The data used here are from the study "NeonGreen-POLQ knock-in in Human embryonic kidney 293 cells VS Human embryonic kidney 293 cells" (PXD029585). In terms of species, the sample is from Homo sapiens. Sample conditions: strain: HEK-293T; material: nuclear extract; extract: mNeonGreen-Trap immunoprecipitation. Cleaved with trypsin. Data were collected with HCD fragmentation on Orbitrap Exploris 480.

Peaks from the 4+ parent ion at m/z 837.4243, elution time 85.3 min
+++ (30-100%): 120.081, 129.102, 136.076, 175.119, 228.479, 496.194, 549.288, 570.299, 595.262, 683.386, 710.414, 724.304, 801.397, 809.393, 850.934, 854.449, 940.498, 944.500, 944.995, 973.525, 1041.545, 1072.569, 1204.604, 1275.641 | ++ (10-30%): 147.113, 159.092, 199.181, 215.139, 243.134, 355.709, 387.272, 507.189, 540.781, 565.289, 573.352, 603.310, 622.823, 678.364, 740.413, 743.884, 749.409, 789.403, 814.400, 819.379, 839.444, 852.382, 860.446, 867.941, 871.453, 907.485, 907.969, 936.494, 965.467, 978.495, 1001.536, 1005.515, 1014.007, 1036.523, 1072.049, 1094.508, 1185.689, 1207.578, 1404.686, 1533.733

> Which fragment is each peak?
- 120.081: b2-NH3 2+
- 136.076: Y immonium
- 159.092: W immonium
- 175.119: y1
- 215.139: int(EI-CO)
- 243.134: int(EI)
- 355.709: y5 2+
- 387.272: y3
- 540.781: b10-NH3 2+
- 549.288: b10 2+
- 570.299: b5
- 573.352: y4
- 622.823: b11 2+
- 683.386: b6
- 710.414: y5
- 740.413: b7
- 743.884: b13 2+
- 801.397: b14 2+
- 839.444: y6
- 850.934: b15 2+
- 854.449: b8
- 907.485: b16 2+
- 940.498: y7
- 978.495: y16-H2O 2+
- 1036.523: b18 2+
- 1041.545: y8
- 1072.049: b19 2+
- 1204.604: y9
- 1275.641: y10
- 1404.686: y11
- 1533.733: y12

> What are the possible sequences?
* VRNAEIGNKDFELDVLEEAYTTEHWLVR, 0.99

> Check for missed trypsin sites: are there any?
2 skipped, after R2 and K9.

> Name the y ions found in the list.
y1, y3, y4, y5, y6, y7, y8, y9, y10, y11 and y12.